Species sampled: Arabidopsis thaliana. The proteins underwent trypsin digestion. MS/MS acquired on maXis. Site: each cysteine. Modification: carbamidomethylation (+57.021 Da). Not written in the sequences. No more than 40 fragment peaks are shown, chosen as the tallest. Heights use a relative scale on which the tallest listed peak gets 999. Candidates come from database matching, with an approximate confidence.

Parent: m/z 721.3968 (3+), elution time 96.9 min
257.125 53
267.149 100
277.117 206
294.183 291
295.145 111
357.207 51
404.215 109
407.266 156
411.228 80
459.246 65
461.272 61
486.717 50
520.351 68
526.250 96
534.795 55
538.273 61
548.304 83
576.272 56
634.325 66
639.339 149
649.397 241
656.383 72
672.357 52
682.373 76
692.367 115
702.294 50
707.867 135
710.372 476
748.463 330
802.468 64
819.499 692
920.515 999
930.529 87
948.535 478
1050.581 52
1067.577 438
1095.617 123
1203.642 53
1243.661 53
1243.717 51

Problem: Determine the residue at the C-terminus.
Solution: The residue is lysine (K).

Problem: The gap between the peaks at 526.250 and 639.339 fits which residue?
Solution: The separation is 113.089, consistent with leucine or isoleucine (L/I) at residue mass 113.084.

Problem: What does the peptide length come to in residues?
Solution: Peptide length = 19 residues.

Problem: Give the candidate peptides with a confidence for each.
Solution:
* TPTPEIAPLFFEAVEILFK (0.99)

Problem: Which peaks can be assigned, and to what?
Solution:
m/z 294.18: y2
m/z 407.27: y3
m/z 520.35: y4
m/z 649.40: y5
m/z 748.46: y6
m/z 819.50: y7
m/z 948.54: y8
m/z 1095.62: y9
m/z 548.30: y9++
m/z 526.25: b5
m/z 639.34: b6
m/z 710.37: b7
m/z 920.52: b9
m/z 1067.58: b10
m/z 802.47: y7-NH3
m/z 930.53: y8-H2O
m/z 692.37: b7-H2O
m/z 267.15: internal-FF-CO
m/z 277.12: internal-FE
m/z 295.15: internal-FF
m/z 634.33: internal-PLFFE